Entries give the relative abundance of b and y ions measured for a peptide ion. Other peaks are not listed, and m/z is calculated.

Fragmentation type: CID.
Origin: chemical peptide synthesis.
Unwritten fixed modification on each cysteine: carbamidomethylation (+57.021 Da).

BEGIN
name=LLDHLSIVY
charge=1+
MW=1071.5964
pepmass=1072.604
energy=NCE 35
# Peak m/z,INTENSITY (%),ion
342.202,1,b3+
394.234,1,y3+
479.261,7,b4+
481.266,1,y4+
592.345,23,b5+
594.350,1,y5+
679.377,20,b6+
731.409,4,y6+
792.461,53,b7+
846.436,3,y7+
891.530,100,b8+
959.520,1,y8+
END

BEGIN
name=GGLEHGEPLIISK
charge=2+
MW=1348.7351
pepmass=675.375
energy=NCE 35
# Peak m/z,INTENSITY (%),ion
228.134,3,b3+
234.145,24,y2+
276.132,1,b6++
347.229,33,y3+
357.177,3,b4+
389.180,1,b8++
400.250,1,y7++
445.722,5,b9++
460.313,11,y4+
494.236,42,b5+
497.290,84,y9++
502.264,15,b10++
551.257,12,b6+
558.806,6,b11++
561.811,11,y10++
573.397,2,y5+
602.322,5,b12++
618.353,12,y11++
646.864,4,y12++
670.450,8,y6+
680.300,28,b7+
777.353,2,b8+
799.492,13,y7+
856.514,100,y8+
890.437,24,b9+
993.573,42,y9+
1003.521,81,b10+
1116.605,71,b11+
1122.615,4,y10+
1203.637,13,b12+
1235.699,1,y11+
END

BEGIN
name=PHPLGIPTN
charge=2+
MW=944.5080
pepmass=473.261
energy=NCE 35
# Peak m/z,INTENSITY (%),ion
133.061,1,y1+
223.132,1,b4++
234.108,2,y2+
235.119,6,b2+
308.184,1,b6++
331.161,76,y3+
332.172,8,b3+
356.711,2,b7++
407.235,8,b8++
424.735,2,y8++
444.245,3,y4+
445.256,42,b4+
501.267,1,y5+
502.277,2,b5+
615.361,100,b6+
711.404,4,y7+
712.414,2,b7+
813.462,6,b8+
848.462,1,y8+
END

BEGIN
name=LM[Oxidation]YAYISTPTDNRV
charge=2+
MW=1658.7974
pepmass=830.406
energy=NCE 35
# Peak m/z,INTENSITY (%),ion
261.127,3,b2+
274.187,1,y2+
388.230,7,y3+
424.190,7,b3+
445.222,1,y8++
495.227,11,b4+
503.257,3,y4+
583.296,1,y10++
604.305,2,y5+
658.291,24,b5+
700.346,3,y12++
701.358,100,y6+
771.375,53,b6+
773.864,2,y13++
802.405,32,y7+
858.407,8,b7+
889.437,93,y8+
959.454,21,b8+
1002.521,50,y9+
1056.507,1,b9+
1157.555,1,b10+
1165.585,37,y10+
1236.622,10,y11+
1272.582,4,b11+
1386.625,1,b12+
1399.685,19,y12+
1546.721,1,y13+
END

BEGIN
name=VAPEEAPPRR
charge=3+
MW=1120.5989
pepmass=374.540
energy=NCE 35
# Peak m/z,INTENSITY (%),ion
166.114,1,y2++
171.113,18,b2+
175.119,1,y1+
263.166,1,y4++
268.166,1,b3+
298.685,2,y5++
363.206,1,y6++
397.208,1,b4+
427.728,1,y7++
428.273,1,y3+
474.251,1,b9++
476.254,100,y8++
511.773,6,y9++
525.326,1,y4+
526.251,1,b5+
596.363,1,y5+
597.288,1,b6+
END

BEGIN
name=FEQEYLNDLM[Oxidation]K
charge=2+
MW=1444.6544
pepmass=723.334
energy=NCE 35
# Peak m/z,INTENSITY (%),ion
277.118,18,b2+
294.148,9,y2+
375.197,1,y6++
405.177,19,b3+
407.232,14,y3+
456.728,5,y7++
521.250,1,y8++
522.259,40,y4+
534.219,29,b4+
585.279,42,y9++
636.302,100,y5+
649.800,5,y10++
697.283,41,b5+
749.386,89,y6+
810.367,37,b6+
912.450,92,y7+
924.410,12,b7+
1039.437,10,b8+
1041.492,58,y8+
1152.521,19,b9+
1169.551,35,y9+
1298.593,1,y10+
1299.556,14,b10+
END

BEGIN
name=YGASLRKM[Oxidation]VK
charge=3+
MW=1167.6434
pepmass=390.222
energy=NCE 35
# Peak m/z,INTENSITY (%),ion
147.113,3,y1+
197.112,1,y3++
221.092,7,b2+
246.181,1,y2+
261.159,1,y4++
292.129,1,b3+
393.217,1,y3+
395.752,1,y6++
439.268,9,y7++
462.242,3,b8++
474.787,35,y8++
492.245,1,b5+
503.297,100,y9++
511.776,2,b9++
521.312,2,y4+
648.346,1,b6+
677.413,1,y5+
776.441,1,b7+
790.497,1,y6+
877.529,1,y7+
END

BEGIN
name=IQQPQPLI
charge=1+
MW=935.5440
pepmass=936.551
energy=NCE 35
# Peak m/z,INTENSITY (%),ion
342.239,26,y3+
370.208,7,b3+
467.261,2,b4+
470.297,2,y4+
567.350,100,y5+
595.320,21,b5+
692.373,2,b6+
695.409,18,y6+
805.457,22,b7+
823.467,4,y7+
END

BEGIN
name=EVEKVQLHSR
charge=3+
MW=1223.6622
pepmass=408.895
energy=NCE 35
# Peak m/z,INTENSITY (%),ion
131.579,1,y2++
175.119,19,y1+
200.109,11,y3++
229.118,9,b2+
243.632,1,b4++
256.651,7,y4++
262.151,11,y2+
320.680,10,y5++
357.195,99,b6++
358.161,3,b3+
370.214,21,y6++
399.210,27,y3+
413.737,2,b7++
434.262,33,y7++
482.267,54,b8++
486.256,24,b4+
498.783,100,y8++
512.294,17,y4+
525.783,12,b9++
548.317,12,y9++
585.324,7,b5+
640.353,2,y5+
739.421,1,y6+
826.467,3,b7+
END

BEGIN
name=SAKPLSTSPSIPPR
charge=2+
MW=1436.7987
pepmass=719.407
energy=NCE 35
# Peak m/z,INTENSITY (%),ion
272.172,1,y2+
287.171,3,b3+
343.198,2,b7++
369.224,27,y3+
377.216,1,y7++
384.224,1,b4+
386.714,1,b8++
435.240,1,b9++
471.256,2,y9++
482.309,2,y4+
497.308,5,b5+
535.298,1,b11++
569.341,5,y5+
576.325,16,y11++
584.340,7,b6+
632.351,3,b13++
640.372,42,y12++
666.393,36,y6+
685.388,11,b7+
753.425,9,y7+
772.420,9,b8+
854.473,12,y8+
869.473,2,b9+
941.505,15,y9+
956.505,1,b10+
1054.589,4,y10+
1069.589,34,b11+
1151.642,100,y11+
1166.642,1,b12+
1263.694,2,b13+
1279.737,1,y12+
END

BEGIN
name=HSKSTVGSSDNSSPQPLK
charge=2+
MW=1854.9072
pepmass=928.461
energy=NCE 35
# Peak m/z,INTENSITY (%),ion
353.193,10,b3+
357.250,39,y3+
436.217,3,b9++
440.225,3,b4+
485.308,5,y4+
493.731,1,b10++
536.767,1,y10++
541.273,6,b5+
580.283,1,y11++
582.361,33,y5+
594.268,1,b12++
640.341,37,b6+
669.393,11,y6+
686.310,2,b14++
697.363,12,b7+
708.852,1,y14++
750.340,6,b15++
752.368,1,y15++
756.425,9,y7+
784.395,11,b8+
798.866,7,b16++
816.415,100,y16++
855.408,45,b17++
859.931,60,y17++
870.468,62,y8+
871.427,49,b9+
985.495,12,y9+
986.454,51,b10+
1072.527,20,y10+
1100.497,9,b11+
1159.559,21,y11+
1187.529,10,b12+
1216.580,99,y12+
1274.561,24,b13+
1315.649,30,y13+
1371.614,3,b14+
1416.697,22,y14+
1499.672,36,b15+
1503.729,37,y15+
1596.725,1,b16+
1631.823,13,y16+
1718.856,1,y17+
END

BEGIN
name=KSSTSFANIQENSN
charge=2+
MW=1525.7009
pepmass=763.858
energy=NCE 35
# Peak m/z,INTENSITY (%),ion
216.134,1,b2+
220.093,1,y2+
303.166,2,b3+
334.136,5,y3+
355.179,5,b7++
404.214,4,b4+
412.201,1,b8++
463.178,9,y4+
491.246,8,b5+
532.772,2,b10++
591.237,37,y5+
597.293,7,b11++
638.314,29,b6+
654.315,11,b12++
697.831,42,b13++
704.321,13,y6+
709.352,42,b7+
818.364,15,y7+
823.394,25,b8+
889.401,14,y8+
936.479,100,b9+
1036.469,8,y9+
1064.537,54,b10+
1123.501,6,y10+
1193.580,31,b11+
1224.549,2,y11+
1307.623,5,b12+
1311.581,2,y12+
1394.655,1,b13+
1398.613,1,y13+
END